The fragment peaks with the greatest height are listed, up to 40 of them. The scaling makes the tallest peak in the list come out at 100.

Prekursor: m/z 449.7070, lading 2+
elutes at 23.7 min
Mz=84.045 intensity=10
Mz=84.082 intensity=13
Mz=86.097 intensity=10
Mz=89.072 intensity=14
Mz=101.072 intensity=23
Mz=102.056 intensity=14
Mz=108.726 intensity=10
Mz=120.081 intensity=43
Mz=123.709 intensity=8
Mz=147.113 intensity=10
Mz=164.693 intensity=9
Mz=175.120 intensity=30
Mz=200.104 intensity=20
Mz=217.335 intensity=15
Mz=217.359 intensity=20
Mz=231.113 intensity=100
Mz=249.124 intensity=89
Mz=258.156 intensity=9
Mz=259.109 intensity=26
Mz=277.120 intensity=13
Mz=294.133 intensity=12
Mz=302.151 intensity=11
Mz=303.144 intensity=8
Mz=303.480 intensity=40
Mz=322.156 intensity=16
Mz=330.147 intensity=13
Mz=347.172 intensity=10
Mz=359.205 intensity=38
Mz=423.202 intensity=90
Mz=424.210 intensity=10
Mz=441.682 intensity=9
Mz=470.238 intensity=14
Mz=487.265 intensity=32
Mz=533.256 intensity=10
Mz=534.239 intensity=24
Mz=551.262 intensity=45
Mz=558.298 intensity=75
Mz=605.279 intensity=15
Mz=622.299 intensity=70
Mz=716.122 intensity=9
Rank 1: EFAQTM[Oxidation]R, 0.99
Calculated monoisotopic mass: 897.4015 Da | Intensity explained: 70% | Backbone bonds with an ion: 5 of 6 | Precursor neutral mass: 897.399 Da | Stretches of unproven order: E1-F2
Identified fragments: [(175.12, "y1+ +R"), (322.16, "y2+ +M[Oxidation]"), (423.20, "y3+ +T"), (551.26, "y4+ +Q"), (622.30, "y5+ +A"), (277.12, "b2+ +EF"), (258.16, "y2-CH4SO+"), (359.21, "y3-CH4SO+"), (487.27, "y4-CH4SO+"), (533.26, "y4-H2O+"), (534.24, "y4-NH3+"), (558.30, "y5-CH4SO+"), (605.28, "y5-NH3+"), (303.14, "y5-NH3++"), (259.11, "b2-H2O+"), (330.15, "b3-H2O+"), (102.06, "a1+"), (249.12, "a2+"), (200.10, "int. AQ"), (347.17, "int. FAQ"), (84.05, "imm(E-H2O)"), (101.07, "imm(Q)"), (120.08, "imm(F)")]

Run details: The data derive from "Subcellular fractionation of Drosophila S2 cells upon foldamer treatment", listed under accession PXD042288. The analysed material came from Drosophila melanogaster. Recorded for this sample: material: cultured cells; medium: Schneider's Drosophila medium; time: 48 h. Protease for the digest: trypsin. The spectra come from Q Exactive HF, and fragmentation was by HCD.